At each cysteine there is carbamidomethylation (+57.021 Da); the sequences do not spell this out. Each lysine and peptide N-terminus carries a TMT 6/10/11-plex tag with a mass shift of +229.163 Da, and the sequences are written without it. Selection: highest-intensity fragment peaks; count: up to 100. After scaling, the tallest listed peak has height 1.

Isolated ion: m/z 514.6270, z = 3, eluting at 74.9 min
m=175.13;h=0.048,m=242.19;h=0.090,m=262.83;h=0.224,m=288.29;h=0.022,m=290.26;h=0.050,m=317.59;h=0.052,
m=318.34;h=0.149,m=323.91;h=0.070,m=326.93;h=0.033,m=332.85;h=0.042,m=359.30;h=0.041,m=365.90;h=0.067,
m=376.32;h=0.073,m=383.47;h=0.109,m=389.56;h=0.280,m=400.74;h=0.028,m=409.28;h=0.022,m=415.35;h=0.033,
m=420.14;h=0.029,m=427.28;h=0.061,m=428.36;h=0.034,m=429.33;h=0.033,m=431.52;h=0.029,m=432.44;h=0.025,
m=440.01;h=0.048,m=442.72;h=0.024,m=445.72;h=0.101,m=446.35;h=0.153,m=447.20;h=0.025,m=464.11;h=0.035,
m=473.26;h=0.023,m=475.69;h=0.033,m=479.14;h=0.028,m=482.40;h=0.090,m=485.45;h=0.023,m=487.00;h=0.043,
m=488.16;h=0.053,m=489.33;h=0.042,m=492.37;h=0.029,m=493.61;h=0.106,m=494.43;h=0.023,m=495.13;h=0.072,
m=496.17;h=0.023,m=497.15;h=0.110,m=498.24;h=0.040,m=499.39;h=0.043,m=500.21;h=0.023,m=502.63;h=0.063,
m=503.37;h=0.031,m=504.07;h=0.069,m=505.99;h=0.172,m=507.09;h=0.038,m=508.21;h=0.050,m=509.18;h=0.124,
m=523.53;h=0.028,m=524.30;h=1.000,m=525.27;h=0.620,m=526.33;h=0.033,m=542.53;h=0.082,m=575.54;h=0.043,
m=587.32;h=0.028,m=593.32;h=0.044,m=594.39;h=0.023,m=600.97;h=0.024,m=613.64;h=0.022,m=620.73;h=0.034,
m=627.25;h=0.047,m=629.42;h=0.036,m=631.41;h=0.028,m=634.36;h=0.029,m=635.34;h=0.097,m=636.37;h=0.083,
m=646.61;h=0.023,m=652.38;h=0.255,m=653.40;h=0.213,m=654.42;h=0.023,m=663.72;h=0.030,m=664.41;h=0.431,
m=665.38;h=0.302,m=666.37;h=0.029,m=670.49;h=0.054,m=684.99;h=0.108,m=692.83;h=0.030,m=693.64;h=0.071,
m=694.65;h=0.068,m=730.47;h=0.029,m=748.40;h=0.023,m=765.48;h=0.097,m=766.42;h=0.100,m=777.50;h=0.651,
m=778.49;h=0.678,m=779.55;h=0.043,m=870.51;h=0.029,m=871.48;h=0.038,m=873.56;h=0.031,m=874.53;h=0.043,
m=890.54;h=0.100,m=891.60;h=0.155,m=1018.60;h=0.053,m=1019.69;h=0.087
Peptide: VYTALLQPHDR
Posterior probability: 99%
Mods: only the fixed ones
Elemental formula: C67[13C]4H113N18[15N]O19
Theoretical neutral mass: 1540.8565 Da
Explained intensity: 39%
Backbone bonds with an ion: 9 of 10
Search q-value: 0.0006
Order not fixed by the main ion series: V1-Y2
Ions assigned: 175.13 y1, 262.83 y4++, 290.26 y2, 383.47 y6++, 389.56 b5++, 427.28 y3, 445.72 b6++, 492.37 b2, 524.30 y4, 593.32 b3, 594.39 b3 iso1, 635.34 y5-NH3, 652.38 y5, 664.41 b4, 765.48 y6, 777.50 b5, 890.54 b6, 1018.60 b7

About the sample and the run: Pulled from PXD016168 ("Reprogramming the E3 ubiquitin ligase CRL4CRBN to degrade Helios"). Taxonomy: Homo sapiens. Recorded for this sample: run type: fraction series; strain: Jurkat; material: cells; health: T-cell acute lymphoblastic leukemia cell line; time: 4 hours; tmt channels: vehicle (DMSO) x3, ALV1 1 µM, ALV2 1 µM; fraction: 8. Digestion was done with trypsin. Acquired on Orbitrap Fusion Lumos with CID. Fragments were measured at unit resolution, so match them within 0.5 m/z.